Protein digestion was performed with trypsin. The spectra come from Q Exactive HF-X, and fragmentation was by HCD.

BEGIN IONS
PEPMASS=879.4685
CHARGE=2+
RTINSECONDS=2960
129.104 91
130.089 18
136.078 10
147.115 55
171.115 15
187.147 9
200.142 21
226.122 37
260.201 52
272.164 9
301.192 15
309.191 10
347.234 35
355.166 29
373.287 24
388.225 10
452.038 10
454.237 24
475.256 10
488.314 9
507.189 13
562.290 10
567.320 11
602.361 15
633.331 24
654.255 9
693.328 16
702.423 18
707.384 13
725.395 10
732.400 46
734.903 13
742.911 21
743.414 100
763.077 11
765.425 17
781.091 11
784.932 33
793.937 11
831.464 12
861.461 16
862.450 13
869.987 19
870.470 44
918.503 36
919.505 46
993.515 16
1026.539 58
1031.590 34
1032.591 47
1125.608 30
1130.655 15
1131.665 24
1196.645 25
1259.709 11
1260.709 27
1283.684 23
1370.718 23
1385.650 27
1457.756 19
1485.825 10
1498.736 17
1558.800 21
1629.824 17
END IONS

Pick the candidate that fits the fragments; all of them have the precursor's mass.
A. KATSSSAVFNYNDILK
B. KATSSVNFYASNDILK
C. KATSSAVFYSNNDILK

The answer is KATSSSAVFNYNDILK, option A. Matched b and y ions stand at 25 for A, 17 for B and 17 for C.

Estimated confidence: 99%
What each peak is:
m/z 129.104: y1-H2O
m/z 130.089: y1-NH3
m/z 136.078: imm. Y
m/z 147.115: y1
m/z 200.142: b2
m/z 260.201: y2
m/z 301.192: b3
m/z 373.287: y3
m/z 388.225: b4
m/z 475.256: b5
m/z 488.314: y4
m/z 507.189: int(NYND)
m/z 562.290: b6
m/z 602.361: y5
m/z 633.331: b7
m/z 693.328: b13(2+)
m/z 732.400: b8
m/z 765.425: y6
m/z 861.461: b9-H2O
m/z 862.450: b9-NH3
m/z 870.470: prec-H2O(2+)
m/z 993.515: b10
m/z 1026.539: y8
m/z 1125.608: y9
m/z 1196.645: y10
m/z 1283.684: y11
m/z 1370.718: y12
m/z 1385.650: b13
m/z 1457.756: y13
m/z 1498.736: b14
m/z 1558.800: y14
m/z 1629.824: y15
Likely co-fragmented peptide: IGTPQEVLSEGQAVTVK, 2+, precursor 878.49. Ions: b2 171.115, b3 272.164, y3 347.234, y7 702.423, b7 725.395, y8 831.464, y9 918.503, y10 1031.590, y11 1130.655, y12 1259.709